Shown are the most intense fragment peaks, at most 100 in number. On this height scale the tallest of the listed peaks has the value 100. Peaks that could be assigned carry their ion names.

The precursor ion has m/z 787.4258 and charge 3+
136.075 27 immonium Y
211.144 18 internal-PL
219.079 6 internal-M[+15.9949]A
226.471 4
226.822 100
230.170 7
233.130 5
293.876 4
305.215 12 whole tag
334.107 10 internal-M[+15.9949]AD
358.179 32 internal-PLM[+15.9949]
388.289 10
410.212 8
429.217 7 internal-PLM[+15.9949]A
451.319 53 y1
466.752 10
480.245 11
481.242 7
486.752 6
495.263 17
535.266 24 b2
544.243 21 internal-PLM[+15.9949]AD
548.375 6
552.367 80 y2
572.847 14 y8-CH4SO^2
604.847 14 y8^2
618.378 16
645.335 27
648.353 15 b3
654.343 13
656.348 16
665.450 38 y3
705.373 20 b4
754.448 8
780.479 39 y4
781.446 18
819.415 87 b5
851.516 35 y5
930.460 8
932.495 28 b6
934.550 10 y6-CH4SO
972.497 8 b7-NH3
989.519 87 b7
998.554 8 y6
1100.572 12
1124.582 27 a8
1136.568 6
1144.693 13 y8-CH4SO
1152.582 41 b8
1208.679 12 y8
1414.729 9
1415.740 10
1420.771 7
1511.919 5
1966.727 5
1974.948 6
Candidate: [+304.2071]-DDLGNLGYPLM[+15.9949]ADLTK[+304.2071]
P(correct): 0.99
Chemical formula: C92[13C]14H172N20[15N]4O33S; Calculated monoisotopic mass: 2359.2590 Da; Bonds covered: 13 of 15; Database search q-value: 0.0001; Neutral mass: 2359.256 Da

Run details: The sample comes from Bdellovibrio bacteriovorus HD100. Protein cleavage by trypsin. The instrument was Orbitrap Fusion Lumos.